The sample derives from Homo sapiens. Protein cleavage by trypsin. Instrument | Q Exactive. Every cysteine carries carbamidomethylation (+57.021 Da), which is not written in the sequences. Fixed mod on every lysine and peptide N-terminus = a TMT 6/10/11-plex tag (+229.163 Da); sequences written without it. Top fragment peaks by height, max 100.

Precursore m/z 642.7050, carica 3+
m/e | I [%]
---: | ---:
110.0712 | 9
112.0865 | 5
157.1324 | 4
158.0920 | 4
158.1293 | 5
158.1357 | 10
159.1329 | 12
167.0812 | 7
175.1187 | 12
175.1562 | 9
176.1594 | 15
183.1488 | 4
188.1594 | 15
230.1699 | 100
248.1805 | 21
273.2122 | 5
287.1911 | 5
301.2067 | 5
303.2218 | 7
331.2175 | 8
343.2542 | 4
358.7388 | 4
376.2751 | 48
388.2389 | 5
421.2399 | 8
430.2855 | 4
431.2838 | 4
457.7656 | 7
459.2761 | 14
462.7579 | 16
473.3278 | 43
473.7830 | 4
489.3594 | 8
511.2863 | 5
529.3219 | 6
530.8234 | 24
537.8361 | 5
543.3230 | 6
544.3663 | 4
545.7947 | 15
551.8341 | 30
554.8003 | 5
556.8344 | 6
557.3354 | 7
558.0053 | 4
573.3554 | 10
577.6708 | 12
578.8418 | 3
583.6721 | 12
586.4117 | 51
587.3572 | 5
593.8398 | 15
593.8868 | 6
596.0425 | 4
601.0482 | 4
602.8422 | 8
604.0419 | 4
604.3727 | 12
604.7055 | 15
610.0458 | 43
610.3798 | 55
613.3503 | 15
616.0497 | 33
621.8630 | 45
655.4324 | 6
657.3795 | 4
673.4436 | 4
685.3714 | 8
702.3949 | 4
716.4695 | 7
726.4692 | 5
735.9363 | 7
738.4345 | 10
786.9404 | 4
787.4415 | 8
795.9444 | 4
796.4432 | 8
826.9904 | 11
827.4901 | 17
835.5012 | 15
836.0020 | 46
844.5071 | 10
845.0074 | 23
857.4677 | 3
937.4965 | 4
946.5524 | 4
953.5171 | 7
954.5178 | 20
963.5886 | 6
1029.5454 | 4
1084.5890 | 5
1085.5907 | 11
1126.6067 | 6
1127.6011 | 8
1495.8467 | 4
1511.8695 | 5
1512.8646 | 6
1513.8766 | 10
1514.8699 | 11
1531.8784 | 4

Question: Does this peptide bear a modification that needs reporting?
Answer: Yes, as follows: phosphorylation on S7.

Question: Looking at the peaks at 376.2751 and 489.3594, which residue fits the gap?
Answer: The distance between the peaks is 113.0843, which fits the residue mass of leucine or isoleucine (L/I), 113.0841.

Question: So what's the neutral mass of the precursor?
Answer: Multiplying (m/z − 1.00728) by 3 gives a neutral mass of 1925.093 Da.

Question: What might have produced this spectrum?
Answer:
- KETERAS[+79.9663]PIK (99%)

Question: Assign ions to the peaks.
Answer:
immonium R-NH3: 112.0865
whole tag: 230.1699
b2²⁺: 358.7388
y1: 376.2751
b4²⁺: 473.7830
y2: 489.3594
b5-NH3²⁺: 543.3230
b5²⁺: 551.8341
y8-H3PO4²⁺: 556.8344
y8-H3PO4²⁺ iso1: 557.3354
b6-NH3²⁺: 578.8418
y3: 586.4117
b6²⁺: 587.3572
precursor-H3PO4³⁺: 610.0458
precursor-H3PO4³⁺ iso1: 610.3798
b7-H3PO4²⁺: 621.8630
y4-H3PO4: 655.4324
b2: 716.4695
y5-H3PO4: 726.4692
b4: 946.5524

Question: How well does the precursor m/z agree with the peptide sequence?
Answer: Calc. m/z 642.7058, error -1.2 ppm.